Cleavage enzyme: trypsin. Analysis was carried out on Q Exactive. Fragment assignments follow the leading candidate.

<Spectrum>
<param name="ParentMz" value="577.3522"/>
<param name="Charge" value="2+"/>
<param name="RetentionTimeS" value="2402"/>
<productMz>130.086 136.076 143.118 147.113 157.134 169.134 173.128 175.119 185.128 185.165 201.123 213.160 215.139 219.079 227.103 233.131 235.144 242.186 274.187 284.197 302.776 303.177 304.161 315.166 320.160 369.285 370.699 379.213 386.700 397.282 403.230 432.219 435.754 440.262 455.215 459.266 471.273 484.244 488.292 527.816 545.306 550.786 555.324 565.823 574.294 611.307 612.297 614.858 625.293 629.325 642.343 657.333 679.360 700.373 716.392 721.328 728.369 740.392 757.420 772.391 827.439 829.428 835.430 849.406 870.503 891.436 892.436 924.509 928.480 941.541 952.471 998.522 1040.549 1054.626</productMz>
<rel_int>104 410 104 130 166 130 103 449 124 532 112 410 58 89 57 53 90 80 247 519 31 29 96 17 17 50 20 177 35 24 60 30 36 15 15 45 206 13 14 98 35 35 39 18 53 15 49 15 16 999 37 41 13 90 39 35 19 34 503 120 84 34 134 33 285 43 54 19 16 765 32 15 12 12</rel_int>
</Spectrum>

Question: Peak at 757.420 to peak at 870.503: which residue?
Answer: A difference of 113.083 is observed; it matches leucine or isoleucine (L/I), residue mass 113.084.

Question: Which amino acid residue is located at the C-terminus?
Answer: Arginine, written R.

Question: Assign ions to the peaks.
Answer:
175.12: y1
274.19: y2
403.23: y3
629.33: y5
315.17: y5^2
757.42: y6
379.21: y6^2
870.50: y7
435.75: y7^2
941.54: y8
471.27: y8^2
1054.63: y9
527.82: y9^2
213.16: b2
284.20: b3
397.28: b4
612.30: y5-NH3
740.39: y6-NH3
370.70: y6-NH3^2
924.51: y8-NH3
185.17: a2
369.29: a4
157.13: internal-IA-CO
185.13: internal-IA
227.10: internal-PE
242.19: internal-IK
455.22: internal-PEEV
484.24: internal-KPEE

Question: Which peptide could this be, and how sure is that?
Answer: VIAIKPEEVR
Posterior probability: 99%

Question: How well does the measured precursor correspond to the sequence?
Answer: The deviation from the calculated m/z of 577.3506 is +2.8 ppm.

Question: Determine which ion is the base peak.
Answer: The peak at m/z 629.325 comes from y5, that is, the last 5 residues (PEEVR), charge 1+.